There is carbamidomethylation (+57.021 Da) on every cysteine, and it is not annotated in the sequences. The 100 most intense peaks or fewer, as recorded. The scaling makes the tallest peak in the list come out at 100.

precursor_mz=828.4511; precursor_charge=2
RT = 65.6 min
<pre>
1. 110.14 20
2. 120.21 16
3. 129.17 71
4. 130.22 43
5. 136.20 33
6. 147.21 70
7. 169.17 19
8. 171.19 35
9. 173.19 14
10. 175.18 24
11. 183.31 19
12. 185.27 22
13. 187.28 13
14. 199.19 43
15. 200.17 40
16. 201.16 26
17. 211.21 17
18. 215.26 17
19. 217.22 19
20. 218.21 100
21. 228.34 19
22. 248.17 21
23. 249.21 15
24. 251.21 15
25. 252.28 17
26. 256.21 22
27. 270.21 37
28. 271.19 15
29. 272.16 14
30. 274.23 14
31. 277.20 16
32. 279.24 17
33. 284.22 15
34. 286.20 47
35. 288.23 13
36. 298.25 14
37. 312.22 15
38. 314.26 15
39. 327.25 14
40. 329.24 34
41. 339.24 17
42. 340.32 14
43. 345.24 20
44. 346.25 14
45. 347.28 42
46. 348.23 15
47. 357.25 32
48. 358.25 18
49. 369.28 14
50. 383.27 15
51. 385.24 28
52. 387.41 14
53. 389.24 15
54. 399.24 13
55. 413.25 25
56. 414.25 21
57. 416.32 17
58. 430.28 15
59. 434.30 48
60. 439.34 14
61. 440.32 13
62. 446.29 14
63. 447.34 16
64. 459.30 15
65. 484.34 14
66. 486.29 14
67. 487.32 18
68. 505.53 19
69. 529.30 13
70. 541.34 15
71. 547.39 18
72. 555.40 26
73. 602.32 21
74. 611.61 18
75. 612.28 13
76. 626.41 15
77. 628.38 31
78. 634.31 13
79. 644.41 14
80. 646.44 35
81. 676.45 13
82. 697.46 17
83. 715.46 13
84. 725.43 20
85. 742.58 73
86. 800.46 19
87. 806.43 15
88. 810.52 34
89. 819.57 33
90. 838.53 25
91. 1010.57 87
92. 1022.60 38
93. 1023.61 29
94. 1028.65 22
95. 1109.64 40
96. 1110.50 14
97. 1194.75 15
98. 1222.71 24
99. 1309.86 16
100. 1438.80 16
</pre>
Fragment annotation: 218.21 is y2 | 1010.57 is b10 | 742.58 is y14²⁺ | 129.17 is y1-H2O | 147.21 is y1 | 434.30 is y4 | 286.20 is b3 | 347.28 is y3 | 1109.64 is b11 | 646.44 is y6 | 329.24 is y3-H2O | 819.57 is p-H2O²⁺ | 357.25 is a4 | 628.38 is b6 | 385.24 is b4 | 838.53 is b8 | 1222.71 is b12 | 1028.65 is y10 | 725.43 is b7 | 547.39 is y5 | 697.46 is a7 | 416.32 is y4-H2O | 1438.80 is b14 | 1309.86 is b13 | 1194.75 is a12 | 173.19 is b2 | 1110.50 is b11 M+1
Proposed peptide: GDLVSRPIGDVLSEAK [0.99]
PTMs: none
Molecular formula: C71H122N20O25
Calculated monoisotopic mass: 1654.8890 Da
Precursor error: -0.8 ppm
Intensity explained: 41%
Bonds covered: 12 of 15
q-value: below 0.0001
Residues whose order the peaks leave open: G1-D2, S5-R6, G9-D10

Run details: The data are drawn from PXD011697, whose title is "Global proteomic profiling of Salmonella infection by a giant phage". Sample from Salmonella phage SPN3US. The study asks whether mass spectrometry can characterise the proteome of the giant Salmonella phage SPN3US during liquid infection of Salmonella Typhimurium. Cultures were infected with phage or mock-infected with buffer and sampled at several time points after infection. Whole-cell proteins were separated by SDS-PAGE and each lane was cut into slices for LC-MS/MS. Conditions of this sample: material: cells; medium: M9CA medium with glucose. The proteins had been digested by trypsin. The spectra were recorded on Orbitrap Fusion Lumos. Fragments were measured at unit resolution, so match them within 0.5 m/z.